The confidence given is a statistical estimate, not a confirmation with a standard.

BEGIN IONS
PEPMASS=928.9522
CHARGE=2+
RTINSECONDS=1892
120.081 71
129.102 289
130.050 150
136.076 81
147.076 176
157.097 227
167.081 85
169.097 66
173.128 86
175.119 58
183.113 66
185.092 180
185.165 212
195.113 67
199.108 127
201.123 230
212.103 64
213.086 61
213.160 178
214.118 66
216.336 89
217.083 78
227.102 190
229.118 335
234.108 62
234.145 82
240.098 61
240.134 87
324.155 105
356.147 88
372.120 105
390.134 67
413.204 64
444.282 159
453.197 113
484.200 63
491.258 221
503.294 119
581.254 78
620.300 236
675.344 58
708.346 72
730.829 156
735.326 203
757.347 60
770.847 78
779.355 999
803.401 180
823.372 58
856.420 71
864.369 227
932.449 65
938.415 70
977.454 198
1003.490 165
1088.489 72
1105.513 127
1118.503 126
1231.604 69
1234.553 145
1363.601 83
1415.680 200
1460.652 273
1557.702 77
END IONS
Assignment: VLSPPEEQLEDETRSQ (strong, 90%)
Modifications: none; Formula: C77H125N21O32; Theoretical neutral mass: 1855.8800 Da; Bonds covered: 13 of 15; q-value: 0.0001; Protein: ARM repeat-containing protein (AA0117_g11691, A0A177DAA5); Measured neutral mass: 1855.890 Da; Peptide ends: one end was not made by the enzyme; Stretches of unproven order: V1-L2, T13-R14
Ions assigned:
- y1, 147.08
- y2, 234.11
- y4, 491.26
- y5, 620.30
- y6, 735.33
- y7, 864.37
- y8, 977.45
- y9, 1105.51
- y10, 1234.55
- y11, 1363.60
- y12, 1460.65
- y12²⁺, 730.83
- y13, 1557.70
- y13²⁺, 779.36
- b2, 213.16
- y1-NH3, 130.05
- y2-NH3, 217.08
- y9-NH3, 1088.49
- y13-NH3²⁺, 770.85
- a2, 185.17
- int. SP-CO, 157.10
- int. SP-H2O, 167.08
- int. LS-CO, 173.13
- int. LS-H2O, 183.11
- int. SP, 185.09
- int. PP, 195.11
- int. PE-CO, 199.11
- int. LS, 201.12
- int. PE, 227.10
- int. PPE, 324.16
- int. PEE, 356.15
- int. PPEE, 453.20
- int. PPEEQ, 581.25

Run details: Experimental condition: organism: Alternaria alternata; material: resting conidia. The peptides come from proteins digested with trypsin. Instrument: Q Exactive.